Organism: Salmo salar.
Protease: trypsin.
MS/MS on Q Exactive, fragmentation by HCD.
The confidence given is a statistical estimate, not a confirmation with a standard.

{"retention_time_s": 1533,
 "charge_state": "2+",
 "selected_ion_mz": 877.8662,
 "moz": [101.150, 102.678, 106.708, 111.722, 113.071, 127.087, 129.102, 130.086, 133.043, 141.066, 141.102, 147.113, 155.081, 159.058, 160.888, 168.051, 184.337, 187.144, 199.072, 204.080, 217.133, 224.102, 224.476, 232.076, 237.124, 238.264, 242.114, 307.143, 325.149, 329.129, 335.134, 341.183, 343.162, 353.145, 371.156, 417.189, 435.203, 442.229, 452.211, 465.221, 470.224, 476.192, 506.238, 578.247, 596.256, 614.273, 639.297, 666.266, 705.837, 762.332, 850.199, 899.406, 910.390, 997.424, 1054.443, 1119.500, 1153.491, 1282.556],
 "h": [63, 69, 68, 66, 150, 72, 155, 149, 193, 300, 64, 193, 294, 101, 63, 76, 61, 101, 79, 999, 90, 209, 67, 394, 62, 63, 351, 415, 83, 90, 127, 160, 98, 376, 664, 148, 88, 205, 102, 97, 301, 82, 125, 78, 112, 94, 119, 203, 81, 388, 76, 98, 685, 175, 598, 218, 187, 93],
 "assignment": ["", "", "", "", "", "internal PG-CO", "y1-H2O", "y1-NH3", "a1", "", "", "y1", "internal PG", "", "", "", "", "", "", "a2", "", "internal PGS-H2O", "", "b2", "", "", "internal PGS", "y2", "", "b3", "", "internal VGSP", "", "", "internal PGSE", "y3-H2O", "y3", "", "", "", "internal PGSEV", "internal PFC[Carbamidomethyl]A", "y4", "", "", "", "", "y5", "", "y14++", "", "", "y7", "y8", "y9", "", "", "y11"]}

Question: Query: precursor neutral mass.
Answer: That works out to 1753.718 Da: (m/z − 1.00728) × 2.

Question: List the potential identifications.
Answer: C[Carbamidomethyl]APGSEVGSPFC[Carbamidomethyl]AQC[Carbamidomethyl]K - 0.99